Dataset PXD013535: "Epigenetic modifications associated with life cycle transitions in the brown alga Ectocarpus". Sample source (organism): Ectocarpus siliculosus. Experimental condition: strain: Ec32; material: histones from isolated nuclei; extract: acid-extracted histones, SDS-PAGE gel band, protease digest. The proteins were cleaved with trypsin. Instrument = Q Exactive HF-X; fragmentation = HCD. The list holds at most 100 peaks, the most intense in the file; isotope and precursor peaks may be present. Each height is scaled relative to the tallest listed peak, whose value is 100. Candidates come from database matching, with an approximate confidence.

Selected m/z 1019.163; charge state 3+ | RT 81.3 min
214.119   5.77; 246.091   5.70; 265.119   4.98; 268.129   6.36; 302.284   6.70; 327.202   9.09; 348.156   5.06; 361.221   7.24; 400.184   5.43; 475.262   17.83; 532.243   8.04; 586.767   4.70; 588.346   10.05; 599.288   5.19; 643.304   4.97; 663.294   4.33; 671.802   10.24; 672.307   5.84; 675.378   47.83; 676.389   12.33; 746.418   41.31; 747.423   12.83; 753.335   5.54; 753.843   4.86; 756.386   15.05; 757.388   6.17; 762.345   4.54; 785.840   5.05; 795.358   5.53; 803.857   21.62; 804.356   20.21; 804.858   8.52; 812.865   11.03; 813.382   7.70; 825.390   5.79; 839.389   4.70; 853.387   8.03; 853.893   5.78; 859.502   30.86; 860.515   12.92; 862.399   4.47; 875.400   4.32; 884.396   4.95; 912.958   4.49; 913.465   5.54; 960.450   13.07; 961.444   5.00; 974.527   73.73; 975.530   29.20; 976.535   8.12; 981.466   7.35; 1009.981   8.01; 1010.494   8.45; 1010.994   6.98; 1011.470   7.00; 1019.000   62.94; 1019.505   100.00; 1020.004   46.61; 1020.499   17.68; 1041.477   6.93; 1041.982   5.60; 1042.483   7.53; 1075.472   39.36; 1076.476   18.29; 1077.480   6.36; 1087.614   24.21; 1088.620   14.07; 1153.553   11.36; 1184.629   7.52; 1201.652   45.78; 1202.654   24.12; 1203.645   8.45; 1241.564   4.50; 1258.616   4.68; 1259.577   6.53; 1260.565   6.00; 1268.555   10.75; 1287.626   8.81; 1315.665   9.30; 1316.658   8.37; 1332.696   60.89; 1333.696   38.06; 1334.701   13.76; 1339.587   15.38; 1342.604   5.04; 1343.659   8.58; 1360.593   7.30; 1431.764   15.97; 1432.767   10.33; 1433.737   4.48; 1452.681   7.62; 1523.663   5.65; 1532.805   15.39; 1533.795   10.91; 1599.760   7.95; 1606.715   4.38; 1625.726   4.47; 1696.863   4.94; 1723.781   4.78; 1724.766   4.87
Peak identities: 246.091 internal MN; 265.119 internal TY; 361.221 y3; 400.184 b5; 475.262 y4; 586.767 b12++; 588.346 y5; 643.304 b7; 671.802 b14-H2O++; 672.307 b14-H2O++ iso1; 675.378 y6; 746.418 y7; 747.423 y7 iso1; 753.335 b15-H2O++; 753.843 b15-H2O++ iso1; 756.386 b8; 757.388 b8 iso1; 762.345 b15++; 803.857 b16-H2O++; 804.356 b16-H2O++ iso1; 804.858 b16-H2O++ iso2; 812.865 b16++; 853.387 b17-H2O++; 853.893 b17-H2O++ iso1; 859.502 y8; 862.399 b17++; 960.450 b10; 974.527 y9; 975.530 y9 iso1; 976.535 y9 iso2; 1011.470 b11-CH4SO; 1041.477 b20++; 1041.982 b20++ iso1; 1042.483 b20++ iso2; 1075.472 b11; 1076.476 b11 iso1; 1077.480 b11 iso2; 1087.614 y10; 1088.620 y10 iso1; 1184.629 y11-NH3; 1201.652 y11; 1202.654 y11 iso1; 1241.564 b13-H2O; 1259.577 b13; 1315.665 y12-NH3; 1316.658 y12-NH3 iso1; 1332.696 y12; 1333.696 y12 iso1; 1334.701 y12 iso2; 1342.604 b14-H2O; 1360.593 b14; 1431.764 y13; 1432.767 y13 iso1; 1523.663 b15; 1532.805 y14; 1606.715 b16-H2O; 1723.781 b17
Peptide call: AEAGAKDLGM[+15.9949]DPSTYTVMNLDLASLNSVR
Confidence in the match: very high, 99%
Alternatives: -
Monoisotopic mass: 3054.4638 Da
Matched intensity: 63%
Cleavages seen: 20 of 28
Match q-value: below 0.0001
Protein: protochlorophyllide reductase (POR, D8LBZ8)
Measured neutral mass: 3054.467 Da